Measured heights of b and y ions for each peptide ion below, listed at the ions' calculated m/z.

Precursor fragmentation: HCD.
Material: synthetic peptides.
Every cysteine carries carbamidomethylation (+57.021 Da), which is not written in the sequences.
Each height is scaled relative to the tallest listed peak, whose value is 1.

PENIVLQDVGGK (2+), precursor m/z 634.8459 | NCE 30
147.113  0.10 y1
204.134  0.07 y2
227.103  0.50 b2
261.156  0.28 y3
341.146  0.79 b3
360.224  0.30 y4
454.230  0.41 b4
475.251  0.17 y5
553.298  0.22 b5
603.310  0.28 y6
666.382  0.07 b6
716.394  0.79 y7
794.441  0.02 b7
815.462  1.00 y8
909.468  0.08 b8
928.546  0.28 y9
1008.536  0.04 b9
1042.589  0.70 y10
1171.632  0.26 y11

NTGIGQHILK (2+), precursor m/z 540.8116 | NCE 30
147.113  0.19 y1
216.098  0.73 b2
260.197  0.24 y2
273.119  0.28 b3
348.214  0.05 y6^2
373.281  0.09 y3
386.203  0.10 b4
404.756  0.06 y7^2
433.266  0.20 y8^2
483.790  0.40 y9^2
510.340  0.13 y4
571.283  0.06 b6
695.420  0.98 y6
808.504  0.26 y7
821.426  0.06 b8
865.525  1.00 y8
934.510  0.10 b9

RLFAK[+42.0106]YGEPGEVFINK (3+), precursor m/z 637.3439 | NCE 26
147.113  0.03 y1
261.156  0.09 y2
270.192  0.01 b2
329.705  0.15 b5^2
374.240  0.05 y3
411.237  0.03 b6^2
417.261  0.04 b3
439.748  0.13 b7^2
452.250  1.00 y8^2
488.298  0.06 b4
504.269  0.02 b8^2
521.308  0.10 y4
620.377  0.08 y5
645.828  0.02 b11^2
658.404  0.46 b5
749.419  0.04 y6
806.441  0.13 y7
821.467  0.21 b6
878.488  0.20 b7
903.493  0.75 y8
1007.531  0.50 b8
1032.536  0.02 y9
1089.557  0.06 y10
1252.621  0.02 y11

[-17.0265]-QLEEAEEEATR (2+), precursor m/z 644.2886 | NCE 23
175.119  0.15 y1
225.123  0.22 b2
276.167  0.28 y2
347.204  0.35 y3
354.166  0.53 b3
403.188  0.03 y7^2
467.709  0.09 y8^2
476.246  0.45 y4
483.209  0.65 b4
532.231  0.11 y9^2
554.246  0.45 b5
605.289  0.91 y5
683.288  0.20 b6
734.332  1.00 y6
805.369  0.98 y7
812.331  0.06 b7
934.411  0.33 y8
941.373  0.05 b8

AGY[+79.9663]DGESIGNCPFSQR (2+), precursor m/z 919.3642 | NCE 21
175.119  0.15 y1
390.210  0.18 y3
487.122  0.15 b4
634.331  0.42 y5
673.187  0.20 b6
760.219  0.08 b7
794.361  0.29 y6
873.303  0.37 b8
908.404  0.07 y7
965.426  1.00 y8
1044.367  0.17 b10
1078.510  0.17 y9
1165.542  0.25 y10
1204.398  0.27 b11
1351.606  0.05 y12

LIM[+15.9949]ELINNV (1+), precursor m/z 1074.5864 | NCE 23
374.211  0.05 b3
459.256  0.04 y4
503.253  0.46 b4
572.340  0.07 y5
616.337  1.00 b5
729.422  0.89 b6
843.464  0.27 b7
848.418  0.14 y7
957.507  0.34 b8

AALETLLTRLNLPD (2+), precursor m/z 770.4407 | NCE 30
134.045  0.03 y1
143.081  0.03 b2
231.098  1.00 y2
256.166  0.08 b3
344.182  0.13 y3
385.208  0.03 b4
485.290  0.05 b9^2
486.256  0.03 b5
527.816  0.02 y9^2
598.854  0.02 b11^2
599.340  0.05 b6
655.396  0.05 b12^2
712.424  0.02 b7
727.410  0.06 y6
828.457  0.15 y7
941.541  0.19 y8
969.573  0.07 b9
1054.625  0.12 y9
1082.657  0.05 b10
1155.673  0.12 y10
1196.700  0.16 b11
1284.716  0.05 y11
1309.784  0.36 b12

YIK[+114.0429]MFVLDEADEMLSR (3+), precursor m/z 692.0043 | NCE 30
175.119  0.14 y1
262.151  0.32 y2
277.155  0.17 b2
375.235  0.30 y3
506.276  0.45 y4
519.293  0.11 b3
562.794  0.09 b8^2
635.318  0.49 y5
650.333  0.07 b4
750.345  1.00 y6
797.401  0.22 b5
821.382  0.88 y7
896.470  0.60 b6
899.429  0.15 y14^2
950.425  0.41 y8
1009.554  0.15 b7
1065.452  0.81 y9
1124.581  0.09 b8
1178.536  0.22 y10